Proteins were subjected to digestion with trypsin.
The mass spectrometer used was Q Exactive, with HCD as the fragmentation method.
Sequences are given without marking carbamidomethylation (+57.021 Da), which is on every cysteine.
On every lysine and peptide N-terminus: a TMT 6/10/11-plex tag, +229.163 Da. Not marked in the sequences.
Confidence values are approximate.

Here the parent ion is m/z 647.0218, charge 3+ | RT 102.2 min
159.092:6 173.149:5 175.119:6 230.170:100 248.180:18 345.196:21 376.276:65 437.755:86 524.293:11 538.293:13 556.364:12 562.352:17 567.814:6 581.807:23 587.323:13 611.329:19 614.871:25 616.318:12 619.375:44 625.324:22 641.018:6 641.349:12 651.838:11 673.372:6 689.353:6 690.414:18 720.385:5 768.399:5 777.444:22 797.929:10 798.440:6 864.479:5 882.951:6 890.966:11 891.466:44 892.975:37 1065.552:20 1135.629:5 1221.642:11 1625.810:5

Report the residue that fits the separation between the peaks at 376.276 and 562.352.
The two peaks differ by 186.076; this matches tryptophan (W), residue mass 186.079.

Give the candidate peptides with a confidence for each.
DKGDSNSSAGWK
Assignment confidence: 0.99

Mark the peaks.
imm(W) 159.09
intact tag 230.17
b_1 345.20
y_1 376.28
b_4²⁺ 437.76
b_6²⁺ 538.29
y_2 562.35
b_7²⁺ 581.81
b_8-H2O²⁺ 616.32
y_3 619.38
b_8²⁺ 625.32
parent-H2O³⁺ 641.02
parent-NH3³⁺ 641.35
b_9-H2O²⁺ 651.84
b_10²⁺ 689.35
y_4 690.41
y_5 777.44
y_11²⁺ 797.93
y_6 864.48
y_8 1065.55